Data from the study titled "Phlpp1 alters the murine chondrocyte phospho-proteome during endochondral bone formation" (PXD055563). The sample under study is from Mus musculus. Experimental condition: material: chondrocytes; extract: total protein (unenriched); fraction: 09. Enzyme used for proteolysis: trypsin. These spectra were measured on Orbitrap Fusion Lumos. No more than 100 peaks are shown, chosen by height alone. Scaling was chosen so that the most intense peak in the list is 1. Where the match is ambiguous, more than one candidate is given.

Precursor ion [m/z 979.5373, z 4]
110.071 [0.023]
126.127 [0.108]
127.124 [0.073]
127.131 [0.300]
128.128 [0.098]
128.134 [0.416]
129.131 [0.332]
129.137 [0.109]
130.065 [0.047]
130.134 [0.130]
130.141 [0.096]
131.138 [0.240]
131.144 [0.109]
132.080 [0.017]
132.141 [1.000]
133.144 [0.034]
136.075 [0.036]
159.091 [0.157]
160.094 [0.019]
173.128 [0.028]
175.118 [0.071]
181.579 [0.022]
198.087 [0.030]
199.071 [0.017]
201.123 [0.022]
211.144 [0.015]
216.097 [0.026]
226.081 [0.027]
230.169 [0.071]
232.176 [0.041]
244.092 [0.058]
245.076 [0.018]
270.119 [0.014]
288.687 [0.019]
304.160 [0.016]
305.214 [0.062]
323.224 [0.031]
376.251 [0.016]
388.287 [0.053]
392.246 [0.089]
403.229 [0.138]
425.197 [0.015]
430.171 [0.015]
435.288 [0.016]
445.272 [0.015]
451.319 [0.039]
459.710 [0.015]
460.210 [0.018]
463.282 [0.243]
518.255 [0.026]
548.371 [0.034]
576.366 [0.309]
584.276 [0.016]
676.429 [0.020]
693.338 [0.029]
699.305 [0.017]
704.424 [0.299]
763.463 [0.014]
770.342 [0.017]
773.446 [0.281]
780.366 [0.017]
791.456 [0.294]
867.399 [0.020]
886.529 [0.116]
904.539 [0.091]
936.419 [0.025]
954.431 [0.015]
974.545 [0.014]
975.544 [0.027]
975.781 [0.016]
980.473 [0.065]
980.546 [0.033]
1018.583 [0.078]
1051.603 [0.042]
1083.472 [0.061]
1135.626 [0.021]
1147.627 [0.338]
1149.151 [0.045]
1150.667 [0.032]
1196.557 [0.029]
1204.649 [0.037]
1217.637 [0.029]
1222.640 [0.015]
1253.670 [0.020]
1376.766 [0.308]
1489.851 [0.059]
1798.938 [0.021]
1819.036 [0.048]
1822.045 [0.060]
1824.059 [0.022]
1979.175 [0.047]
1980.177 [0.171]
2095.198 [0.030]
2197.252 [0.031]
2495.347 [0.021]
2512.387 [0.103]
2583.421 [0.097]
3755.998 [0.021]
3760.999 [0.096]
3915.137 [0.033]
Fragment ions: 126.127 reporter ion, 127.124 reporter ion, 127.131 reporter ion, 128.128 reporter ion, 128.134 reporter ion, 129.131 reporter ion, 129.137 reporter ion, 130.134 reporter ion, 130.141 reporter ion, 131.138 reporter ion, 131.144 reporter ion, 132.141 reporter ion, 133.144 reporter ion, 159.091 Imm-W, 160.094 Imm-W iso1, 173.128 internal-SI-CO, 175.118 y1, 198.087 internal-QS-H2O, 201.123 internal-SI, 211.144 internal-LP, 216.097 internal-QS, 226.081 internal-NE-H2O, 244.092 internal-NE, 304.160 y2, 305.214 cleaved tag, 392.246 b1, 403.229 y3, 430.171 internal-NEW, 435.288 a2, 445.272 b2-H2O, 463.282 b2, 518.255 y4, 548.371 a3, 576.366 b3, 676.429 a4, 704.424 b4, 763.463 a5, 773.446 b5-H2O, 791.456 b5, 886.529 b6-H2O, 904.539 b6, 974.545 internal-PEVTK[TMTpro]D, 1018.583 b7, 1051.603 y6, 1147.627 b8, 1150.667 y7, 1204.649 b25+++, 1376.766 y9, 1489.851 y10, 1979.175 y12, 3915.137 parent
Candidate: [TMTpro]-SALQSINEWASQTTDGK[TMTpro]LPEVTK[TMTpro]DVER [0.99]
Mods: a TMTpro tag on the N-terminus, a TMTpro tag on K17 and a TMTpro tag on K23; Molecular formula: C152[13C]21H283N39[15N]6O56; Theoretical neutral mass: 3914.1207 Da; Source protein: Serpin H1 (Serpinh1, P19324); Taxon: Mus musculus; Observed mass: 3914.120 Da